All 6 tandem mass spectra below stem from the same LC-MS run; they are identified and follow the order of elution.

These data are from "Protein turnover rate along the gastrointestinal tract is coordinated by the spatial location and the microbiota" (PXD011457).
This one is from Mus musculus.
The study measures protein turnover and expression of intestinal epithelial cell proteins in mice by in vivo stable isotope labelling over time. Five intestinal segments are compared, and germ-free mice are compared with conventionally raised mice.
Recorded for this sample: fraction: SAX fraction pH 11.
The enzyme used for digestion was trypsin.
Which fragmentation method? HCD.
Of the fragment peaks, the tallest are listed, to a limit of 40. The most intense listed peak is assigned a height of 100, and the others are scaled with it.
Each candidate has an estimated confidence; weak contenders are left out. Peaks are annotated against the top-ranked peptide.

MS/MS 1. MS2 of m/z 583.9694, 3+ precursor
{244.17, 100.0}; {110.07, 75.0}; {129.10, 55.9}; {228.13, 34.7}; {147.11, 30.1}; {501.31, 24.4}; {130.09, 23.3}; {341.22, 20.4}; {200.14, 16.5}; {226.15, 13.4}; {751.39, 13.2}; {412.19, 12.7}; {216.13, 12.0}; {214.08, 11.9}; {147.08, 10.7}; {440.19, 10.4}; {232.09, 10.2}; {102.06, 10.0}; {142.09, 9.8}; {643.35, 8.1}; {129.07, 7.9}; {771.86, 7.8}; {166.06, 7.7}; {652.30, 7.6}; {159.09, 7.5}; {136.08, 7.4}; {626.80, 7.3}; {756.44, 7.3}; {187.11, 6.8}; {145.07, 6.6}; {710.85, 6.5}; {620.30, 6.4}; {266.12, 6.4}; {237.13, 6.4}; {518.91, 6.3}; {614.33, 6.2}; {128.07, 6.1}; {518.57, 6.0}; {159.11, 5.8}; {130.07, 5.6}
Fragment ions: 147.11 y1 +K | 244.17 y2 +P | 614.33 b5 | 751.39 b6 +H | 129.10 y1-18 | 130.09 y1-17 | 226.15 y2-18 | 102.06 imm(E) | 110.07 imm(H)
Call: ITRNEHHTALSNMPK via the M+1 peak (prob. 90%)

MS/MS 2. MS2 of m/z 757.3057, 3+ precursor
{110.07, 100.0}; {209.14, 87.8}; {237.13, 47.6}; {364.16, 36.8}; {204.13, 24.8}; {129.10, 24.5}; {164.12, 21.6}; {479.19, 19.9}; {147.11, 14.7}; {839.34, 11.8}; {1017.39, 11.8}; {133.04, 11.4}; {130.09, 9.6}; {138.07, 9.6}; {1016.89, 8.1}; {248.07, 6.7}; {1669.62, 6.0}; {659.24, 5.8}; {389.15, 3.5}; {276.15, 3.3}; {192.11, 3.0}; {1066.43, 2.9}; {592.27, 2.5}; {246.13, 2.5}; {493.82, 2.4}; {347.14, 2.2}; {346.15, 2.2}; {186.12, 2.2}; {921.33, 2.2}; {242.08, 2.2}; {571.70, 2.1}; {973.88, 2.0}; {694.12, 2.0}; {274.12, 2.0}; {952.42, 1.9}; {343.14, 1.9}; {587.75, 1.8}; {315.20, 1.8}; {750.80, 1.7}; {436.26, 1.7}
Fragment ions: 147.11 y1 +K | 204.13 y2 +G | 364.16 y3 +C(+57.02) | 479.19 y4 +D | 592.27 y5 +I | 839.34 y7 +SC(+57.02) | 952.42 y8 +L | 1016.89 y16^2 | 1066.43 y17^2 +V | 237.13 b2 +HV | 659.24 b10^2 | 129.10 y1-18 | 130.09 y1-17 | 186.12 y2-18 | 346.15 y3-18 | 347.14 y3-17 | 209.14 a2 | 246.13 internal C(+57.02)L-28 | 248.07 internal SC(+57.02) | 274.12 internal C(+57.02)L | 389.15 internal C(+57.02)ID | 110.07 imm(H) | 133.04 imm(C(cam)) | 1017.39 y16^2 M+1
Call: HVSNC(+57.02)RNC(+57.02)EC(+57.02)LSC(+57.02)IDC(+57.02)GK via the M+1 peak (prob. 99%)

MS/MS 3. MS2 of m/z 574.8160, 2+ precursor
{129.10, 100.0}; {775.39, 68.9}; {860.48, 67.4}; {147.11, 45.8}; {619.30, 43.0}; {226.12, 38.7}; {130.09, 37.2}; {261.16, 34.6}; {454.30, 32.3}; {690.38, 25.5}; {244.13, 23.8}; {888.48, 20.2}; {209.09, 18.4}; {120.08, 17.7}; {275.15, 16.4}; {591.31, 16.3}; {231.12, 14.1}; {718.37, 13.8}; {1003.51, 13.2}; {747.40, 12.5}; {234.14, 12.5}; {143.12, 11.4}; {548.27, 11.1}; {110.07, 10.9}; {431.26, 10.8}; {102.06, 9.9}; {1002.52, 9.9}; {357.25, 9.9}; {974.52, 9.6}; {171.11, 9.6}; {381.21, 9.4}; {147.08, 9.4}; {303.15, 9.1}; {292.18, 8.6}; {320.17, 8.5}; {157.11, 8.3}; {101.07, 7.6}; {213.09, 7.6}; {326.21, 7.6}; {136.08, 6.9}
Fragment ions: 147.11 y1 +K | 261.16 y2 +N | 431.26 y4 +GL | 320.17 b2 +RY | 548.27 b4 +PM | 619.30 b5 +A | 718.37 b6 +V | 775.39 b7 +G | 888.48 b8 +L | 1002.52 b9 +N | 129.10 y1-18 | 130.09 y1-17 | 244.13 y2-17 | 303.15 b2-17 | 292.18 a2 | 591.31 a5 | 690.38 a6 | 747.40 a7 | 860.48 a8 | 974.52 a9 | 143.12 internal AV-28 | 171.11 internal AV | 136.08 imm(Y)
Call: RYPMAVGLNK (prob. 99%)

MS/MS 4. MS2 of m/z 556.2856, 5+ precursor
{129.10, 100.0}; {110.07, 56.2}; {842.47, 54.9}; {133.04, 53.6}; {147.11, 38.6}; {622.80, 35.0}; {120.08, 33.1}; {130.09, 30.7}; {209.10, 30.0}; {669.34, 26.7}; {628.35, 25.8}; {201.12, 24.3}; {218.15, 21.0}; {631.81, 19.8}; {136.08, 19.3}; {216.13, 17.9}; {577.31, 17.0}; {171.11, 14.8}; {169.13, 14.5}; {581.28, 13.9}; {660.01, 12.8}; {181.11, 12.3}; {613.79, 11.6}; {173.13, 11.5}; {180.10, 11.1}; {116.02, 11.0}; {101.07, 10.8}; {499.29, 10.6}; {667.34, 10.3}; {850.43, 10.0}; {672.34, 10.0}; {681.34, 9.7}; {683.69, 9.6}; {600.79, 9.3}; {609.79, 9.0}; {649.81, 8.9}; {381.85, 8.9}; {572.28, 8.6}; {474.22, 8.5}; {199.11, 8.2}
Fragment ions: 147.11 y1 +K | 218.15 y2 +A | 842.47 y8 | 628.35 y12^2 | 209.10 b2 +HA | 474.22 b8^2 | 581.28 b10^2 +LT | 631.81 b11^2 +T | 681.34 b12^2 +V | 129.10 y1-18 | 130.09 y1-17 | 201.12 y2-17 | 499.29 y5-17 | 572.28 b10-18^2 | 622.80 b11-18^2 | 672.34 b12-18^2 | 181.11 a2 | 171.11 internal GL | 199.11 internal PT | 216.13 internal SK | 101.07 imm(Q) | 110.07 imm(H) | 133.04 imm(C(cam))
Call: HADGLC(+57.02)HRLTTVC(+57.02)PTSKPQTQGLAK via the M+1 peak (prob. 90%)

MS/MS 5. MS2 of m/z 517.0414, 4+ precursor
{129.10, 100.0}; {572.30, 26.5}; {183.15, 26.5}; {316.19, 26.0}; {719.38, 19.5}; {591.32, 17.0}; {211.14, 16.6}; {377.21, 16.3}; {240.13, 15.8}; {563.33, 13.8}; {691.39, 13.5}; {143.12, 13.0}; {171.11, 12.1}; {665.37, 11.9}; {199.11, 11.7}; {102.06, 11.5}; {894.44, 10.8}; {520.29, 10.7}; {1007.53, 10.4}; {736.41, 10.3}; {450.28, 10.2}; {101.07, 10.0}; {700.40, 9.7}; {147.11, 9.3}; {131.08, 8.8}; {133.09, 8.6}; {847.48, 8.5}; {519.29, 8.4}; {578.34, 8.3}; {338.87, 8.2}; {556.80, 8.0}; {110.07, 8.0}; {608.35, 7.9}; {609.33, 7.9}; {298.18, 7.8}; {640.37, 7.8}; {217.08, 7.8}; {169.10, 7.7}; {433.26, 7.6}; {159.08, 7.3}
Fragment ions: 147.11 y1 +K | 450.28 y3 +FR | 578.34 y4 +Q | 665.37 y5 +S | 894.44 y7 +ND | 1007.53 y8 +L | 609.33 y10^2 +PL | 433.26 b3 +RYL | 520.29 b4 +S | 591.32 b5 +A | 719.38 b6 +Q | 847.48 b7 +K | 129.10 y1-18 | 691.39 b12-18^2 | 563.33 a5 | 101.07 imm(Q)
Call: RYLSAQKPLLNDSQFRK via the M+1 peak (prob. 99%)

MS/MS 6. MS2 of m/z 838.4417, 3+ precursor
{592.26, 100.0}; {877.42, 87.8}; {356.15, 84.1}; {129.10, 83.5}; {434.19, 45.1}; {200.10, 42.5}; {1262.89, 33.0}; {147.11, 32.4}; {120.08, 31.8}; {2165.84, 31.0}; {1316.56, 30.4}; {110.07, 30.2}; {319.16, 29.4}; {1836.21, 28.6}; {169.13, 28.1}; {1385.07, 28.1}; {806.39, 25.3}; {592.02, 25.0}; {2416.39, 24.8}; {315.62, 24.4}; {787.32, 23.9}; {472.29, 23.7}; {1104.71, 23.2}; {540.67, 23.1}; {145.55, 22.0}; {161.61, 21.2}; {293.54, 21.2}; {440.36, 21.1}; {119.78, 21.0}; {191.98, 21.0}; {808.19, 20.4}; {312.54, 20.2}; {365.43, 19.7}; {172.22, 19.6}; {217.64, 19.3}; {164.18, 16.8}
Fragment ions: 147.11 y1 +K | 319.16 y3 +GD | 434.19 y4 +N(+0.98) | 592.26 y6 +SA | 806.39 y8 +TI | 877.42 y9 +A | 472.29 b4 | 129.10 y1-18 | 120.08 b2-18^2 | 356.15 internal PEE
Call: KQSKPVTTPEEIAQVATISAN(+0.98)GDK (prob. 90%)